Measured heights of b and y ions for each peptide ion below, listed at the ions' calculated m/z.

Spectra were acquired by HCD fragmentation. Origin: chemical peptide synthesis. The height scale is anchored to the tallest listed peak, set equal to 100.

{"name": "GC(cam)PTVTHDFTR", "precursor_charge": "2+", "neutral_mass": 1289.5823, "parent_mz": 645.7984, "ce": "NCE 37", "mz": [175.119,218.059,276.167,338.164,388.688,416.160,423.235,438.222,488.746,537.272,538.262,675.321,776.369,875.437,976.485,1073.537], "int": [23.0,35.4,6.7,14.3,11.9,4.2,43.0,11.9,13.6,33.2,20.8,40.8,93.0,43.8,36.6,100.0], "annotation": ["y1","b2","y2","y5^2","y6^2","b4","y3","y7^2","y8^2","y9^2","y4","y5","y6","y7","y8","y9"]}

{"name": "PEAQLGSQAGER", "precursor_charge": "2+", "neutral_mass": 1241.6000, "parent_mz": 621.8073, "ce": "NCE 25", "mz": [175.119,227.103,298.140,361.183,426.198,432.220,508.760,539.282,560.279,596.304,647.311,704.332,817.416,945.475,1016.512,1145.555], "int": [6.0,51.2,32.6,7.4,37.4,6.9,6.6,28.0,6.0,3.4,14.1,100.0,57.8,26.8,65.0,13.8], "annotation": ["y1","b2","b3","y3","b4","y4","y10^2","b5","y5","b6","y6","y7","y8","y9","y10","y11"]}

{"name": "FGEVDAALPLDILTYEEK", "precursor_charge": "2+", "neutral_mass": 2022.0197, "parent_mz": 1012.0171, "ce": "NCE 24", "mz": [147.113,276.155,334.140,405.198,433.208,548.235,568.261,610.824,619.272,669.309,690.309,782.393,803.393,895.477,1010.504,1123.588,1220.641,1241.641], "int": [1.2,3.6,6.5,6.3,10.2,3.6,8.5,1.9,2.1,11.4,8.0,8.6,29.1,4.6,4.4,1.5,100.0,1.7], "annotation": ["y1","y2","b3","y3","b4","b5","y4","y10^2","b6","y5","b7","y6","b8","y7","y8","y9","y10","b12"]}

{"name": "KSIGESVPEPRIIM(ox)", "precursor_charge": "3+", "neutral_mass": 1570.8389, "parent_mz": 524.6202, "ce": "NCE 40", "mz": [166.053,216.134,258.145,279.137,323.191,329.218,386.240,392.221,436.239,515.282,548.323,590.820,602.314,645.375,701.383,774.418,871.471], "int": [17.1,3.1,3.1,2.7,4.6,4.7,3.7,0.7,11.2,12.7,2.1,1.9,32.5,100.0,18.8,9.9,33.0], "annotation": ["y1","b2","b5^2","y2","y5^2","b3","b4","y3","y7^2","b5","y4","b11^2","b6","y5","b7","y6","y7"]}

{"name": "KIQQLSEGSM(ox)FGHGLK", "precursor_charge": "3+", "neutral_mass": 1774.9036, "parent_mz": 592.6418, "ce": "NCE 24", "mz": [147.113,242.186,260.197,317.218,329.687,349.713,370.245,403.205,446.721,454.277,475.232,486.261,498.303,511.299,539.753,583.269,611.388,639.811,658.367,698.420,703.840,730.354,758.864,767.870,805.403,815.406,824.412,827.462,884.484,892.435,949.456,1078.499,1165.531], "int": [36.4,21.4,9.1,26.6,9.2,21.0,10.9,11.0,32.6,10.9,80.4,9.3,30.2,45.0,25.2,38.8,32.7,22.2,100.0,25.6,25.9,33.9,37.5,79.8,42.7,76.2,80.8,32.9,27.0,11.0,48.3,8.1,11.3], "annotation": ["y1","b2","y2","y3","y6^2","b6^2","b3","y7^2","y8^2","y4","y9^2","b9^2","b4","y5","y10^2","y11^2","b5","y12^2","y6","b6","y13^2","b13^2","b14^2","y14^2","y7","b15^2","y15^2","b7","b8","y8","y9","y10","y11"]}

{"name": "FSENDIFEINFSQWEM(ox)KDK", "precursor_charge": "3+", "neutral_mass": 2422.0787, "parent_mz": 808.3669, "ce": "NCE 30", "mz": [147.113,235.108,262.140,537.270,593.220,666.313,706.304,721.343,785.864,852.392,859.398,915.940,973.454,1030.475,1067.483,1094.996,1095.499,1138.512,1138.994,1214.551,1328.594,1441.678], "int": [28.2,51.3,19.0,39.7,24.6,29.1,27.0,14.3,22.7,52.3,100.0,13.2,16.9,24.4,54.2,15.6,17.4,18.8,31.1,32.0,49.0,16.1], "annotation": ["y1","b2","y2","y4","b5","y5","b6","y11^2","y12^2","y6","y13^2","y14^2","y15^2","y16^2","y8","y17^2","b9","y18^2","b18^2","y9","y10","y11"]}

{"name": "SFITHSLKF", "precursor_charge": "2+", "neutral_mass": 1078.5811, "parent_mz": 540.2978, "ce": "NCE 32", "mz": [166.086,235.108,294.181,494.297,673.330,732.404,786.414,845.488], "int": [100.0,55.8,30.6,20.2,20.4,54.3,17.9,44.2], "annotation": ["y1","b2","y2","y4","b6","y6","b7","y7"]}

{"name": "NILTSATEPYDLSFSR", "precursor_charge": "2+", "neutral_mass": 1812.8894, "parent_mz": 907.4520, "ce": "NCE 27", "mz": [228.134,341.218,442.266,496.251,600.335,609.336,984.479,1113.521,1214.569,1285.606,1372.638,1473.686,1586.770], "int": [74.7,41.1,20.3,11.0,10.7,20.1,100.0,28.8,55.9,28.0,36.8,44.8,14.0], "annotation": ["b2","b3","b4","y4","b6","y5","y8","y9","y10","y11","y12","y13","y14"]}

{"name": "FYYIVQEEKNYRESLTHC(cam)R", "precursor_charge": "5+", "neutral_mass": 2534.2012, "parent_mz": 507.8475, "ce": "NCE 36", "mz": [175.119,236.608,287.132,311.139,335.150,472.209,474.202,529.762,573.256,611.293,617.292,617.297,668.315,686.340,686.355,732.362,773.372,796.884,861.405,902.415,925.434,925.441,974.968], "int": [42.3,4.8,5.4,26.9,24.6,25.7,5.9,6.3,28.3,75.0,15.6,15.6,66.2,5.0,5.0,53.6,18.8,56.1,100.0,16.6,73.2,73.2,28.9], "annotation": ["y1","y3^2","y4^2","b2","y2","y3","b3","y8^2","y4","y9^2","y14^3","b14^3","y10^2","y5","b5","y11^2","y6","y12^2","y13^2","y7","y14^2","b14^2","y15^2"]}

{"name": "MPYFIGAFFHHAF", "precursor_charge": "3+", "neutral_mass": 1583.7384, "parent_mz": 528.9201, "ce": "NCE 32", "mz": [166.086,229.101,237.123,256.124,329.658,374.182,392.164,403.193,438.711,467.222,511.241,523.764,539.232,597.298,606.289,652.316,658.310,674.818,678.830,709.338,710.337,727.356,780.375,805.378,876.415,933.437,1046.521,1074.512,1193.589,1211.571,1356.652], "int": [25.9,9.6,11.9,3.3,15.2,53.9,21.6,20.6,8.1,23.9,58.1,31.9,17.0,35.1,1.5,4.2,41.2,3.1,26.9,11.7,4.4,31.5,8.9,32.5,14.7,100.0,42.6,1.8,29.4,3.4,7.7], "annotation": ["y1","b2","y2","y4^2","y5^2","y3","b3","y6^2","y7^2","y8^2","y4","y9^2","b4","y10^2","b10^2","b5","y5","b11^2","y11^2","b6","b12^2","y12^2","b7","y6","y7","y8","y9","b9","y10","b10","y11"]}